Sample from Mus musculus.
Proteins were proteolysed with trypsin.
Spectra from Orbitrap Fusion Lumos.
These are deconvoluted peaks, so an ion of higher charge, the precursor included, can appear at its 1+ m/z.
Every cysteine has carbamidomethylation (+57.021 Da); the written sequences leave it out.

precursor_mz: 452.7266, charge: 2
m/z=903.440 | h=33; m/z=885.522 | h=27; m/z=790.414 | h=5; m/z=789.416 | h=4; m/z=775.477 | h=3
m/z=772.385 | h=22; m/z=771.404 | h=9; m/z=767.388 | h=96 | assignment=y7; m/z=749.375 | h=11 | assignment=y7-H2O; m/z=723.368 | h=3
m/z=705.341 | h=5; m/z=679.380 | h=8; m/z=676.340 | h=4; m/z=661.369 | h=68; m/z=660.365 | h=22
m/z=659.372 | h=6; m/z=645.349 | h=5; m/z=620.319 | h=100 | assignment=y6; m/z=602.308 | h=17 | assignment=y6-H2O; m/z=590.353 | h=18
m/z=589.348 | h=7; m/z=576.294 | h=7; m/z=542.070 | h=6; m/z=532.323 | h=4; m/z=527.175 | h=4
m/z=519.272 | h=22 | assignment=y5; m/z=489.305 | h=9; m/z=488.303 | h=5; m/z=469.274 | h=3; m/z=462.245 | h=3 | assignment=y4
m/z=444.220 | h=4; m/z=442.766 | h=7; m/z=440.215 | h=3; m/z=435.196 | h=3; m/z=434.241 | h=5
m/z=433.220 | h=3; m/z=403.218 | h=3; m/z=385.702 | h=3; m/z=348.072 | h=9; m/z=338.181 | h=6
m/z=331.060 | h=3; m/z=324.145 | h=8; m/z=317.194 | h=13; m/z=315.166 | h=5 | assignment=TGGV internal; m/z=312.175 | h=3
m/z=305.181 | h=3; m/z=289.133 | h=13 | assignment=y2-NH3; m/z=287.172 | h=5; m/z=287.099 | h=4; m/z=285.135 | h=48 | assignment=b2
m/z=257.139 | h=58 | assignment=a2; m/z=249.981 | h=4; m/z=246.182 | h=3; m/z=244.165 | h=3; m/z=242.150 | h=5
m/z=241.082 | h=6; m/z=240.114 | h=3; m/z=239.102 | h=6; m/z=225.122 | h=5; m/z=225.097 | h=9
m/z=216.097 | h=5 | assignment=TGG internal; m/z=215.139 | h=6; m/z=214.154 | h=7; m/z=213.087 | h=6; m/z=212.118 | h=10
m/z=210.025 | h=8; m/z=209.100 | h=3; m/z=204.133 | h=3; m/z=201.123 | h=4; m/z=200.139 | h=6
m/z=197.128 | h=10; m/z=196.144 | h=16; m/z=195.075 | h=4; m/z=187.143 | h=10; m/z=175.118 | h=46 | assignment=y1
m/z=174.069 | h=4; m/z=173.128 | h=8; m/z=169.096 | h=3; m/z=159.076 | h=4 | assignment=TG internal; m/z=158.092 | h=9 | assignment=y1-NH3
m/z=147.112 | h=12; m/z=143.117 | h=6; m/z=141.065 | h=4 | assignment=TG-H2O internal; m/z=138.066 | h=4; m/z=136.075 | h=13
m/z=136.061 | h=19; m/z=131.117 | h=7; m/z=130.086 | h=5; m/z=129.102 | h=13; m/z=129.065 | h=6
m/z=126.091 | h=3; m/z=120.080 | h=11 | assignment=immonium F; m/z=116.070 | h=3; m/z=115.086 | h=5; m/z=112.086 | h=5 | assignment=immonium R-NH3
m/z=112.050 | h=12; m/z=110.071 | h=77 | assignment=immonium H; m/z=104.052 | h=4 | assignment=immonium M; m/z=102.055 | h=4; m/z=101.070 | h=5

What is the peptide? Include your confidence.
HFTGGVMR (high)

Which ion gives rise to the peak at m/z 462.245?
The peak at m/z 462.245 comes from y4, that is, the last 4 residues (GVMR), charge 1+.

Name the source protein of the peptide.
Lymphocyte-specific helicase (Hells, Q60848), residues 200 to 207.

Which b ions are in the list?
b2.